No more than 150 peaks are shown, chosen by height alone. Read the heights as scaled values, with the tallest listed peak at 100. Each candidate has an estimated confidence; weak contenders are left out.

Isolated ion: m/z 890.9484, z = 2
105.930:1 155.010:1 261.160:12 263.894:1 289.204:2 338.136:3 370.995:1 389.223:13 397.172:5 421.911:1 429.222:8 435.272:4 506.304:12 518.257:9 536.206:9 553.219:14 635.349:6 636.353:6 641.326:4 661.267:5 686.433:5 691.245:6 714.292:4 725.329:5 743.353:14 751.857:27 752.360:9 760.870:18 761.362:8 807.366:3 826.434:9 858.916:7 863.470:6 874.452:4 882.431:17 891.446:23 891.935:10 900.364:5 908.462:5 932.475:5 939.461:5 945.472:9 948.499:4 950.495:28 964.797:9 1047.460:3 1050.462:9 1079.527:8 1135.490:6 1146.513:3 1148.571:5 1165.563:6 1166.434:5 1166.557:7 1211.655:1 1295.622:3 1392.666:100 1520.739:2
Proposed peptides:
1. LFQPESESEVEAFLR: 99%
Mods: none | Molecular formula: C80H121N19O27 | Intensity explained: 55% | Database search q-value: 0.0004 | From protein: FAD-binding PCMH-type domain-containing protein (CHLRE_13g567100v5, A0A2K3CZE1) | Taxon: Chlamydomonas reinhardtii
Interpreted peaks:
* 261.160 = b2
* 389.223 = b3
* 435.272 = y3
* 506.304 = y4
* 635.349 = y5
* 751.857 = y13-18(2+)
* 752.360 = y13-18(2+) M+1
* 760.870 = y13(2+)
* 863.470 = y7
* 882.431 = p-17(2+)
* 932.475 = y8-18
* 950.495 = y8
* 1047.460 = b9
* 1079.527 = y9
* 1146.513 = b10
* 1148.571 = y10-18
* 1166.557 = y10
* 1295.622 = y11
* 1392.666 = y12
* 1520.739 = y13

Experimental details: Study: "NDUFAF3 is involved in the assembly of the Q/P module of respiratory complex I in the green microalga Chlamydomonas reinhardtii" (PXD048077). The sample under study is from Chlamydomonas reinhardtii. Recorded for this sample: material: purified mitochondria; extract: immunoprecipitation eluate. Proteins were subjected to digestion with trypsin. Source instrument: Q Exactive.